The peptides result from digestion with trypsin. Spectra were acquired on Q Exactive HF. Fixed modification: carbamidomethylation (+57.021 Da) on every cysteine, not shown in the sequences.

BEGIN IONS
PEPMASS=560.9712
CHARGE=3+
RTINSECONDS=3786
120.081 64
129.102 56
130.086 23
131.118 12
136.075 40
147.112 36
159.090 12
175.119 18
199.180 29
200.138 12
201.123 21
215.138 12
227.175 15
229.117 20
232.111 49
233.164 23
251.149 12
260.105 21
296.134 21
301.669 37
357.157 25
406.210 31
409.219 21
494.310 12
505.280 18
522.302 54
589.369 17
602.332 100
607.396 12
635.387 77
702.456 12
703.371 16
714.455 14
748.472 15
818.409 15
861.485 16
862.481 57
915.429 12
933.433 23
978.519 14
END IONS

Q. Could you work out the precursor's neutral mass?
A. 1679.892 Da, calculated as (m/z − 1.00728) × 3.

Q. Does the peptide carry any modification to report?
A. None to report.

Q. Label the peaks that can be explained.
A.
ion	m/z
y1 +K	147.112
y3 +CV	406.210
y4 +V	505.280
y5 +P	602.332
y5++	301.669
y6 +T	703.371
y7 +D	818.409
y8 +D	933.433
b3 +TGH	296.134
b4 +L	409.219
b5 +L	522.302
b6 +L	635.387
b7 +I	748.472
b9 +DD	978.519
y1-H2O	129.102
y1-NH3	130.086
y8-H2O	915.429
a5	494.310
int LL-CO	199.180
int ID-CO	201.123
int LL	227.175
int ID	229.117
int VC-CO	232.111
int HL	251.149
int VC	260.105
int PVC	357.157

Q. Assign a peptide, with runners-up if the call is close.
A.
#1 TGHLLLIDDTPVCVK (99%)

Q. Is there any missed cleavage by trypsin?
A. Missed sites: 0.

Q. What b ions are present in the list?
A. b3, b4, b5, b6, b7 and b9.

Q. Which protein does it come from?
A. Uncharacterized protein (100113497, A0A7M7G1C4), residues 89 to 103.

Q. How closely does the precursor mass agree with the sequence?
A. Since the calculated m/z is 560.9712, the error works out to +0.1 ppm.